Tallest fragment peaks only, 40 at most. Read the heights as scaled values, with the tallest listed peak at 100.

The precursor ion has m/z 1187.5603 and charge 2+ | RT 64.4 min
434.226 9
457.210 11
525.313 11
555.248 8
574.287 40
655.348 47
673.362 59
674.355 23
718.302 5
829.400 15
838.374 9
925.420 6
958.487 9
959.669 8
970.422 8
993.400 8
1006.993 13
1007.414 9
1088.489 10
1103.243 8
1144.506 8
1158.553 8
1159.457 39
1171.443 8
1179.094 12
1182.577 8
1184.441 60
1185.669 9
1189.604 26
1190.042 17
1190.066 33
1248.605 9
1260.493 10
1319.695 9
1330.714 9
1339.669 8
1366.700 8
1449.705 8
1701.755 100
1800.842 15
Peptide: EMTIVVPDSSNIYSAFGEAESK
Conf.: probable
Elemental formula: C103H160N24O38S
Precursor error: +0.6 ppm
Explained intensity: 44%
Backbone bonds with an ion: 6 of 21
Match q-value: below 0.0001
Peak identities: 434.226 -> y4 | 457.210 -> b4-18 | 574.287 -> b5 | 655.348 -> b6-18 | 673.362 -> b6 | 925.420 -> y9 | 1006.993 -> y19(2+) | 1088.489 -> y10 | 1449.705 -> b13 | 1701.755 -> y16 | 1800.842 -> y17

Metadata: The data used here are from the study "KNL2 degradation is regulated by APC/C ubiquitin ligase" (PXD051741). The sample material stems from Arabidopsis thaliana. Conditions of this sample: extract: IgG bead affinity purification, in-gel tryptic digest. Protein digestion was performed with trypsin. Measured on maXis.